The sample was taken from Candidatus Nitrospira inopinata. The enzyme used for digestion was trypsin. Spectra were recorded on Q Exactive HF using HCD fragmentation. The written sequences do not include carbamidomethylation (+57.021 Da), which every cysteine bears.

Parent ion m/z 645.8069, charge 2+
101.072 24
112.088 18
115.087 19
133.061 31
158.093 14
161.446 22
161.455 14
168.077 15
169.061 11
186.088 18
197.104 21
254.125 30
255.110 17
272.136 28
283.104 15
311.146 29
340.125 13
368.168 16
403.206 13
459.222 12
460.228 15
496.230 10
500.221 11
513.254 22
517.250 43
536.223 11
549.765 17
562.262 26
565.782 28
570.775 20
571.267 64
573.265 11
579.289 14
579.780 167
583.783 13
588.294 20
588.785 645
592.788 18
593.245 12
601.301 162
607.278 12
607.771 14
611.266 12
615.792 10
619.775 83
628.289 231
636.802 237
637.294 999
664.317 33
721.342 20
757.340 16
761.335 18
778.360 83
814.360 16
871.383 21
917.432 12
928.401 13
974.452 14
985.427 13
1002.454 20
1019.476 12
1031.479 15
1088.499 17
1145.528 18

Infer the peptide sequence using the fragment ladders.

The precursor ion (m/z 645.8069, charge 2+) has a neutral mass of 1289.599 Da.

y ladder, starting at 19.018 for water plus a proton, read from the C-terminus:
y1 133.061: +114.043 = N
y 403.206: +270.145 = possibly N + R (order not shown)
y 460.228: +57.022 = G
y 517.250: +57.022 = G
y 664.317: +147.067 = F
y 721.342: +57.025 = G
y 778.360: +57.018 = G
Last y -> MH+ (whole peptide): 512.25 = a gap of unknown composition

Beginning at a proton (1.007), read the b ions from the N-terminus:
b2 186.088: +185.081 = possibly A + N, or G + Q (order not shown)
b 513.254: +327.166 = a gap of unknown composition
b 1002.454: +489.200 = a gap of unknown composition
The whole peptide (MH+ - H2O) lies 270.14 above the last b ion, matching possibly N + R (order not shown)

b 1002.454 plus y 403.206 differs from the neutral mass plus two protons by 114.05 = tentatively N, or G + G
b 1002.454 plus y 133.061 differs from the neutral mass plus two protons by 156.10 = R

What the steps support is <185.081><327.166>GGFGG<114.05>RN; they leave the rest open.

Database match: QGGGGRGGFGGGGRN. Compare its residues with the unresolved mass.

Gap 185.081 -> QG (185.080)
Gap 327.166 -> GGGR (327.166)
Gap 114.05 -> GG (114.043)
Peptide mass: 1289.597 Da (calculated).

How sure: confident, 99%
What each peak is: 101.072: a1 | 112.088: imm(R-NH3) | 133.061: y1 | 158.093: a2 | 168.077: b2-H2O | 169.061: b2-NH3 | 186.088: b2 | 272.136: y2-NH3 | 283.104: b4-NH3 | 340.125: b5-NH3 | 403.206: y4 | 459.222: y10-NH3++ | 460.228: y5 | 496.230: b6-NH3 | 500.221: y6-NH3 | 513.254: b6 | 517.250: y6 | 570.775: b14-H2O++ | 571.267: b14-NH3++ | 573.265: y14-NH3++ | 579.780: b14++ | 636.802: parent-H2O++ | 637.294: parent-NH3++ | 664.317: y7 | 721.342: y8 | 757.340: b9-NH3 | 761.335: y9-NH3 | 778.360: y9 | 814.360: b10-NH3 | 871.383: b11-NH3 | 917.432: y10-NH3 | 928.401: b12-NH3 | 974.452: y11-NH3 | 985.427: b13-NH3 | 1002.454: b13 | 1031.479: y12-NH3 | 1088.499: y13-NH3 | 1145.528: y14-NH3